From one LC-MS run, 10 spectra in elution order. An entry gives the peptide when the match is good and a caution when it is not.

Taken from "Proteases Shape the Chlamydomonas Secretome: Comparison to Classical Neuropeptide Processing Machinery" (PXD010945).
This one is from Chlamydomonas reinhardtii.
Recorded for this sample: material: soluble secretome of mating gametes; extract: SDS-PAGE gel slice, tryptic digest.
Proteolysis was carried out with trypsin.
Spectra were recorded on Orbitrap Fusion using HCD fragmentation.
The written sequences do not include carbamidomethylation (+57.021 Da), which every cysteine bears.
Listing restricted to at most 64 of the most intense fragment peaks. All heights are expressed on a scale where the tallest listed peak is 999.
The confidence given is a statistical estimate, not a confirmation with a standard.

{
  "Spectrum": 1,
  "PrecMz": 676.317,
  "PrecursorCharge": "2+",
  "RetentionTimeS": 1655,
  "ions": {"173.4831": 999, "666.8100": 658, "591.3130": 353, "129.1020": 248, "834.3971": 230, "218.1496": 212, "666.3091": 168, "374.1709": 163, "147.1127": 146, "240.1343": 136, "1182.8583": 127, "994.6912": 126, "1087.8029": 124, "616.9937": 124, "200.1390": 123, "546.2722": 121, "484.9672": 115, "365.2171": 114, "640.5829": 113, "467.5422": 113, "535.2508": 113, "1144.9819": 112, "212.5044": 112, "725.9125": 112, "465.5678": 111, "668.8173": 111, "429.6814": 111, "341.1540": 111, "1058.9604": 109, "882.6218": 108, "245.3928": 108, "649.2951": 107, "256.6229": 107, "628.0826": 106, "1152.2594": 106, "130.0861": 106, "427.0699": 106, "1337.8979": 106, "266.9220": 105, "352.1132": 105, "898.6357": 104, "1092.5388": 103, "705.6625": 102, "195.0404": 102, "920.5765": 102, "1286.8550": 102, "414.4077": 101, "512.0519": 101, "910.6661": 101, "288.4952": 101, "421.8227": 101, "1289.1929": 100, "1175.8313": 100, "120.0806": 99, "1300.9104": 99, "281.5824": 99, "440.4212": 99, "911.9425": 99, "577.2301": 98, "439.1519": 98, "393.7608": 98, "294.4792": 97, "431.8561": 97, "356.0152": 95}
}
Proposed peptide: no reliable match

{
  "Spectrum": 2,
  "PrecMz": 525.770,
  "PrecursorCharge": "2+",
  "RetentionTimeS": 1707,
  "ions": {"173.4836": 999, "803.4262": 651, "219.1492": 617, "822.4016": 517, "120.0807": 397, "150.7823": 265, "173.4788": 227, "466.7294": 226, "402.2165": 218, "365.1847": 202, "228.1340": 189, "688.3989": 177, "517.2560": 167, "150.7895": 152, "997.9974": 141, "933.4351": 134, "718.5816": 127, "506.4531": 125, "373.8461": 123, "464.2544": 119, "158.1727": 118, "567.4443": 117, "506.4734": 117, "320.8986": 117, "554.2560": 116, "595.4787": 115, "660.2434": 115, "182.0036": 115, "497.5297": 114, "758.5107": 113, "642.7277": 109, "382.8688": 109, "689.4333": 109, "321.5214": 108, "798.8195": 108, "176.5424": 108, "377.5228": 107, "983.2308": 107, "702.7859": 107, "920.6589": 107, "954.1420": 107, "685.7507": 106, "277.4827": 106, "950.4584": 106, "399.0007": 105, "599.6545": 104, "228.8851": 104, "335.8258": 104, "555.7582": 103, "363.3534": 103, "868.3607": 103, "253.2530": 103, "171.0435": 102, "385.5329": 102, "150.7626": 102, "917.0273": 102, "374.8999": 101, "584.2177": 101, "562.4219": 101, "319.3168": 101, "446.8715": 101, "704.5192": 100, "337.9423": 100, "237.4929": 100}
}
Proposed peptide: no confident match

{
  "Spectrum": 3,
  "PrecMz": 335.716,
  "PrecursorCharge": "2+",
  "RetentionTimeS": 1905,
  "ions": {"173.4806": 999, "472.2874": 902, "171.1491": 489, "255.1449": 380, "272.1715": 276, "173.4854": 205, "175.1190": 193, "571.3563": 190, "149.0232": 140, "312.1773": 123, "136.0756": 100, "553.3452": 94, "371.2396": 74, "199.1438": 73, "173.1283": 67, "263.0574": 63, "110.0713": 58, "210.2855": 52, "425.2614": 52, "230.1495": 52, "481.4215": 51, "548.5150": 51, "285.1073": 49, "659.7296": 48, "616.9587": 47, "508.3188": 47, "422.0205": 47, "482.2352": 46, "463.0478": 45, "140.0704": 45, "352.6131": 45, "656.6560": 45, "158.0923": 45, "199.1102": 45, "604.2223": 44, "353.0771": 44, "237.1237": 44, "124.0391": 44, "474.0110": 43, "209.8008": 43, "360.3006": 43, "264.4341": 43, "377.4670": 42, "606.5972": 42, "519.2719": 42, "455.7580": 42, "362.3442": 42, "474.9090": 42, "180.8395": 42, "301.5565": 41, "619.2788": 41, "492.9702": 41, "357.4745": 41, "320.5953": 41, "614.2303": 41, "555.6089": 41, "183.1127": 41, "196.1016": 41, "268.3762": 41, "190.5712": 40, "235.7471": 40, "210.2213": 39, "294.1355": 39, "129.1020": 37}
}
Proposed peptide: unassigned

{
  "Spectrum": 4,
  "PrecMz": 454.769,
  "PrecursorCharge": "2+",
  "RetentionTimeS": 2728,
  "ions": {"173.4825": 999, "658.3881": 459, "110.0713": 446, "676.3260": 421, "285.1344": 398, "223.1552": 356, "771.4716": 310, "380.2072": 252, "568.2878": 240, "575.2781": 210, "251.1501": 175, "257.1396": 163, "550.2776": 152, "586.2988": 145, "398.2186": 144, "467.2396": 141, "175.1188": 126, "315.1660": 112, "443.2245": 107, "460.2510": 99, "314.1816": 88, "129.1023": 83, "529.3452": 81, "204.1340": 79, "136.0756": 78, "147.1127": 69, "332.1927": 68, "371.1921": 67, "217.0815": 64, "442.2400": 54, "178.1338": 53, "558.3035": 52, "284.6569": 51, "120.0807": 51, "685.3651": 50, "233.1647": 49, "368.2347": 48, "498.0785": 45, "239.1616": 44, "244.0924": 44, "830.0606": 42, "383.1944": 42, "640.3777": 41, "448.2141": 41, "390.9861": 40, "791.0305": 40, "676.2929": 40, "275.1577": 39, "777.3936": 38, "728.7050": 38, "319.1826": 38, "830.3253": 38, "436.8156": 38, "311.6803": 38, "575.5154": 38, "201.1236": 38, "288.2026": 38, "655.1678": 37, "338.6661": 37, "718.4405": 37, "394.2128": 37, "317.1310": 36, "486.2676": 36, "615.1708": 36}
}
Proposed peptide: HIEQLLR
Probability: 0.80
Not ruled out: none in contention
Assigned peaks: 175.1188 is y1, 288.2026 is y2, 529.3452 is y4, 658.3881 is y5, 771.4716 is y6, 251.1501 is b2, 640.3777 is y5-H2O, 223.1552 is a2, 371.1921 is internal IEQ, 110.0713 is imm(H)
Probably mixed in: HFLSTVTDQQGK (3+, m/z 454.23): 147.1127 is y1, 204.1340 is y2, 285.1344 is b2, 332.1927 is y3, 398.2186 is b3, 460.2510 is y4, 575.2781 is y5, 586.2988 is b5, 676.3260 is y6, 685.3651 is b6

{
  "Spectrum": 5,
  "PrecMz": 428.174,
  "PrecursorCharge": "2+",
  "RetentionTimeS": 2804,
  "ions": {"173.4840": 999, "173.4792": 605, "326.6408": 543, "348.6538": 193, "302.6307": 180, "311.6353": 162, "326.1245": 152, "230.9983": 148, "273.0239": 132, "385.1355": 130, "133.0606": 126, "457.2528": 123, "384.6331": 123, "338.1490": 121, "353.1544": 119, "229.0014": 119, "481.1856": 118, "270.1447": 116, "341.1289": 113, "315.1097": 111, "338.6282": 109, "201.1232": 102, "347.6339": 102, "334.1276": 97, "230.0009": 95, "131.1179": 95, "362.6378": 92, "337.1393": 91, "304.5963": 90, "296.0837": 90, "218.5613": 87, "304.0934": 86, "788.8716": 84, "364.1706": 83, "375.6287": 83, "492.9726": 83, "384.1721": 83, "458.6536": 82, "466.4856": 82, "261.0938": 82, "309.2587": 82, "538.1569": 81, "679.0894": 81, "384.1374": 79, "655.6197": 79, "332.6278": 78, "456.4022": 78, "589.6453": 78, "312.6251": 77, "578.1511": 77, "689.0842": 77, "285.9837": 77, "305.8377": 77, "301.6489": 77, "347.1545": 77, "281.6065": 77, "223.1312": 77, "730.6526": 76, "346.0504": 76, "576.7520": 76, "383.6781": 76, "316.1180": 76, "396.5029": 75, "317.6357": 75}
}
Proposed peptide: unknown

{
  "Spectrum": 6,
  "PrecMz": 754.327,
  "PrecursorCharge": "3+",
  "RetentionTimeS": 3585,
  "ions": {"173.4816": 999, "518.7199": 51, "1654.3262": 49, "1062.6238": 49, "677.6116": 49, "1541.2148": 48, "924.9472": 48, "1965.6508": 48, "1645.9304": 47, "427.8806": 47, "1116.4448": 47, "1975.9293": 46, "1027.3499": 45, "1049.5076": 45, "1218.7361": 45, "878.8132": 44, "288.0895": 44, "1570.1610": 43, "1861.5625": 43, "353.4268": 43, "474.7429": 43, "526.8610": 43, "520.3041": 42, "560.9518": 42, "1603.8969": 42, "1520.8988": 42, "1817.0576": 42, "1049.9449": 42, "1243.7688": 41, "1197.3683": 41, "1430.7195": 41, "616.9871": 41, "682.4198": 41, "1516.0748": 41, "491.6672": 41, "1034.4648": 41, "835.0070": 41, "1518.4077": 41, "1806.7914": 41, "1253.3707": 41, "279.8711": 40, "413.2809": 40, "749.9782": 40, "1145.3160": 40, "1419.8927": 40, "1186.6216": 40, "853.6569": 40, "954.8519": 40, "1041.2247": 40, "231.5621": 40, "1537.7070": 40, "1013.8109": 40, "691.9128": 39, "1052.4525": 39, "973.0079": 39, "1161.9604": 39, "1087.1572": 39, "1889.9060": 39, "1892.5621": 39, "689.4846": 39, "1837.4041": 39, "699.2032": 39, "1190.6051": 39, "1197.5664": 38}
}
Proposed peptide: no confident match

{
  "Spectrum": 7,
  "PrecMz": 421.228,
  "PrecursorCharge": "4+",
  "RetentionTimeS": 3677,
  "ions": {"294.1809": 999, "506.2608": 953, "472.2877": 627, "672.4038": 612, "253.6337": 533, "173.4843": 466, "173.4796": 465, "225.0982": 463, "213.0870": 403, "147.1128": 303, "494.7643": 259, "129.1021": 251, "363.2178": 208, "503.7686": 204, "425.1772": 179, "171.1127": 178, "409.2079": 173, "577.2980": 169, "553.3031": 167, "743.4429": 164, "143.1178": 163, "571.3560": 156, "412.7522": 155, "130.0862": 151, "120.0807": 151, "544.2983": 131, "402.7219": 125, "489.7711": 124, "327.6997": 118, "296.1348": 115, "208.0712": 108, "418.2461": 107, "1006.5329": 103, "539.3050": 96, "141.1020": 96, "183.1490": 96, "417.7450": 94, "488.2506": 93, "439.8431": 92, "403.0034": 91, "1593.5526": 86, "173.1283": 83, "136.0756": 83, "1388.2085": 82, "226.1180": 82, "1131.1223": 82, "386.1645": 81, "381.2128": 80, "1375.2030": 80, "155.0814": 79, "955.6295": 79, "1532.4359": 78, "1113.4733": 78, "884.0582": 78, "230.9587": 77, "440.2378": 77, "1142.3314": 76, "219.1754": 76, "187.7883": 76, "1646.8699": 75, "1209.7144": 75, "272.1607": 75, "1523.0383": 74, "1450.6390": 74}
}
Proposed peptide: unknown
Seems to contain ions of: VATVSLPR (2+, m/z 421.76): 171.1127 is b2, 272.1607 is b3, 472.2877 is y4, 571.3560 is y5, 672.4038 is y6, 743.4429 is y7

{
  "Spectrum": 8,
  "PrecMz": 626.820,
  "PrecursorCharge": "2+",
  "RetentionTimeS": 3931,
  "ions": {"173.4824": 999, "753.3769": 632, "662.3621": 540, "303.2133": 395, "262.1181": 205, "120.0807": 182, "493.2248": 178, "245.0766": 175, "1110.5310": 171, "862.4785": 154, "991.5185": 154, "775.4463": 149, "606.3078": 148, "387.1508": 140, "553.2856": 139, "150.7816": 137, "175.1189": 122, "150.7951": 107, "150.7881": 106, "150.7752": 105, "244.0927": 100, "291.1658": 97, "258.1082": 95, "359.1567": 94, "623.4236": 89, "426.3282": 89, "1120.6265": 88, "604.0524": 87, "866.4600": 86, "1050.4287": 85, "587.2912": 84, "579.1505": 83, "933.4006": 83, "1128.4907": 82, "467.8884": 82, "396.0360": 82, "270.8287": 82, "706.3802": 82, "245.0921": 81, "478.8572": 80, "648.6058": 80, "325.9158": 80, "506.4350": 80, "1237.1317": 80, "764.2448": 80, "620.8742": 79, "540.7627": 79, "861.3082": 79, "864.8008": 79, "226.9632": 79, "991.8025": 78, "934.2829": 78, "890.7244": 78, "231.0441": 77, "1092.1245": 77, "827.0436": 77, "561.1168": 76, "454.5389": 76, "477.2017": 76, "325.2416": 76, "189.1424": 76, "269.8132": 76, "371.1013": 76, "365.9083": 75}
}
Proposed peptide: FNESLPFDKR
Probability: 0.99
Not ruled out: none in contention
Mods: none
Chemical formula: C57H85N15O17
Share of listed intensity explained: 26%
Assigned peaks: 175.1189 is y1, 303.2133 is y2, 662.3621 is y5, 775.4463 is y6, 862.4785 is y7, 991.5185 is y8, 553.2856 is y9^2, 262.1181 is b2, 245.0921 is b2-NH3, 933.4006 is b8-NH3, 120.0807 is imm(F)
Probably mixed in: AADEIFISDGSK (2+, m/z 626.81): 258.1082 is b3, 291.1658 is y3, 387.1508 is b4, 493.2248 is y5, 606.3078 is y6, 753.3769 is y7, 866.4600 is y8, 1110.5310 is y10

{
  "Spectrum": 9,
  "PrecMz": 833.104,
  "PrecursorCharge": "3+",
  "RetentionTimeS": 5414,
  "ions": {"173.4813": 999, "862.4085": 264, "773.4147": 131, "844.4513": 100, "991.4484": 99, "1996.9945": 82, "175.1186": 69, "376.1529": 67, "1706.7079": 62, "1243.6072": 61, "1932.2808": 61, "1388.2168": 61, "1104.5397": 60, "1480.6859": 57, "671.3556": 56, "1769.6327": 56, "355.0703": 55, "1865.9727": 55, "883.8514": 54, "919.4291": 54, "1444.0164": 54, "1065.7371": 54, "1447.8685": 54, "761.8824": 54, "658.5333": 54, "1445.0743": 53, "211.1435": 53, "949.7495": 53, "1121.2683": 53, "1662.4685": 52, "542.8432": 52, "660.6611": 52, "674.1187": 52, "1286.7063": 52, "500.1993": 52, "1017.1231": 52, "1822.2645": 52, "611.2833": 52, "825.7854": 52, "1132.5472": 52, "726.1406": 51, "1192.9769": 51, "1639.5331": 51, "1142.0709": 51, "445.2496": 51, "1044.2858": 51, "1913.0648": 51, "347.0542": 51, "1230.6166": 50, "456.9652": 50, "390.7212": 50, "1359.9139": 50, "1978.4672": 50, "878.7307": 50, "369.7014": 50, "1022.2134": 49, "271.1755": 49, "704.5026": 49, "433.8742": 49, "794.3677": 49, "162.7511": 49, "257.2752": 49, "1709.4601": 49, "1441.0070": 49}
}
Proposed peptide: not identified

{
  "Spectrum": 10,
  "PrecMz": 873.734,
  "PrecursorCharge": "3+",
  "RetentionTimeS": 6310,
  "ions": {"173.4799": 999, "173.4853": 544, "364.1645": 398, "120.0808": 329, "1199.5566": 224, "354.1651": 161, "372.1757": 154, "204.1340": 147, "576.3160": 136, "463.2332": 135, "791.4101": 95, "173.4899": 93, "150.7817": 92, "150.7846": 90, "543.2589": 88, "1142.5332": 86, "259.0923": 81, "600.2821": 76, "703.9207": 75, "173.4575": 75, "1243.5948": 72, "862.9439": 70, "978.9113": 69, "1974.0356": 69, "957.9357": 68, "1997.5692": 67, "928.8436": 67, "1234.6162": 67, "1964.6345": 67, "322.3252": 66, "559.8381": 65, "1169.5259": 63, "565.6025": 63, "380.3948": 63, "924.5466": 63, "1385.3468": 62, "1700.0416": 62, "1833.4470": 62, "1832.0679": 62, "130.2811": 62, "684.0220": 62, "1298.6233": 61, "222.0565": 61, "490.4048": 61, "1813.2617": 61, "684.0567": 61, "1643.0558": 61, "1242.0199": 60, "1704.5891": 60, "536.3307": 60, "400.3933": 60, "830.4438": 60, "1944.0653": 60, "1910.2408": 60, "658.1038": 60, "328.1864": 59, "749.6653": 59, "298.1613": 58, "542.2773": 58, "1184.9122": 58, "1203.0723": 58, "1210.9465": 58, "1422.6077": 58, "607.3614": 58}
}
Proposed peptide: no confident match
Seems to contain ions of: EELVDTNGAGDAFVGGFM(+15.99)SQLVCGK (3+, m/z 873.07): 204.1340 is y2, 259.0923 is b2, 364.1645 is y3, 372.1757 is b3, 463.2332 is y4, 576.3160 is y5, 791.4101 is y7, 1142.5332 is y10, 1199.5566 is y11, 1298.6233 is y12